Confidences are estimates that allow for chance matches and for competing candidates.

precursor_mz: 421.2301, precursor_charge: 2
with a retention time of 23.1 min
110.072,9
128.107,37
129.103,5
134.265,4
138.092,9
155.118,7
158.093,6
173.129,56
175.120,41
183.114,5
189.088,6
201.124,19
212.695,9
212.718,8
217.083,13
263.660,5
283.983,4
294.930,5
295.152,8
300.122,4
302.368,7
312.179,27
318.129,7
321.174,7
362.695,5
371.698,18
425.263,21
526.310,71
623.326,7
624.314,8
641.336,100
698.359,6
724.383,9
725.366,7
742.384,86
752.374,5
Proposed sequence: VTDTLHR
Estimated probability: 0.99
Mods: none | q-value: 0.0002
Assigned peaks:
- imm(H), 110.072
- y1-NH3, 158.093
- a2, 173.129
- y1, 175.120
- b2-H2O, 183.114
- TD-CO internal, 189.088
- b2, 201.124
- TD internal, 217.083
- y4++, 263.660
- y2-NH3, 295.152
- TDT-H2O internal, 300.122
- y2, 312.179
- TDT internal, 318.129
- y5++, 321.174
- y6-H2O++, 362.695
- y6++, 371.698
- y3, 425.263
- y4, 526.310
- y5-H2O, 623.326
- y5-NH3, 624.314
- y5, 641.336
- y6-H2O, 724.383
- y6-NH3, 725.366
- y6, 742.384

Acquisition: The sample was sourced from Saccharomyces cerevisiae. Sample conditions: material: isolated mitochondria; extract: digitonin-solubilised protein complexes, blue native gel slice; fraction: gel slice 113. The digestion used trypsin. Instrument used: Orbitrap Exploris 480.